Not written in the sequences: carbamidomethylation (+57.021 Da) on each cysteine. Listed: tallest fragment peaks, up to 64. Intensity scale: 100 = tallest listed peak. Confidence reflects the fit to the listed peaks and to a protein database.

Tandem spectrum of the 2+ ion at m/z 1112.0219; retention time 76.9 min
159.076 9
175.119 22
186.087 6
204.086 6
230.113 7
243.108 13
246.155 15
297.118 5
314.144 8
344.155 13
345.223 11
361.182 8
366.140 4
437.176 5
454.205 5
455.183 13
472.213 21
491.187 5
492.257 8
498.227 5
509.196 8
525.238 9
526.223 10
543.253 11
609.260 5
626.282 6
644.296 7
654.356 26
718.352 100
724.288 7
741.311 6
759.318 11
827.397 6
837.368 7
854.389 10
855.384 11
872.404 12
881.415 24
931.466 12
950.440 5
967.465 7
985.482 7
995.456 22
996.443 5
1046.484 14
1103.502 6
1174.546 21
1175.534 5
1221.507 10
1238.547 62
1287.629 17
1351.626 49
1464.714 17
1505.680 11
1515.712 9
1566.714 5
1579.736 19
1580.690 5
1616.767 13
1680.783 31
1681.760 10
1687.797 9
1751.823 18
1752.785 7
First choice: SAANQATDLLQDNYPEM(ox)VAR - 0.99
Modified residues: oxidation on M17
Mass error: +0.8 ppm
Intensity explained: 83%
Backbone bonds with an ion: 16 of 19
Protein match: CRAL-TRIO domain-containing protein (AXG93_725s1190, A0A176WE05)
Protein positions: 577-596
Measured neutral mass: 2222.029 Da
Fragment annotation:
y6 718.352
y10 1238.547
y11 1351.626
y14 1680.783
y6-CH4SO 654.356
y7 881.415
y8 995.456
y1 175.119
y10-CH4SO 1174.546
b5 472.213
y13 1579.736
y15 1751.823
y12 1464.714
y11-CH4SO 1287.629
y2 246.155
y9-CH4SO 1046.484
b5-NH3 455.183
b4 344.155
internal-NQ 243.108
b9 872.404
y8-CH4SO 931.466
b8 759.318
b14 1505.680
b6 543.253
b9-NH3 855.384
y3 345.223
b6-NH3 526.223
b9-H2O 854.389
y10-NH3 1221.507
b6-H2O 525.238
b2 159.076
internal-ANQ 314.144
y4 492.257
b10 985.482
b7 644.296
b3 230.113
b8-H2O 741.311
p-NH3²⁺ 1103.502
internal-AN 186.087
b7-H2O 626.282
b5-H2O 454.205

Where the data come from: The sample analysed here came from Marchantia polymorpha. Sample details: run type: fraction series; material: thallus with rhizoids; pooled conditions: Tak-1, Tak-2, Mpfer-1, Mpmri-1; extract: strong cation exchange fractionation; fraction: SCX fraction 5. Proteolytic enzyme: trypsin. For these measurements the instrument was Q Exactive Plus and fragmentation was done by HCD.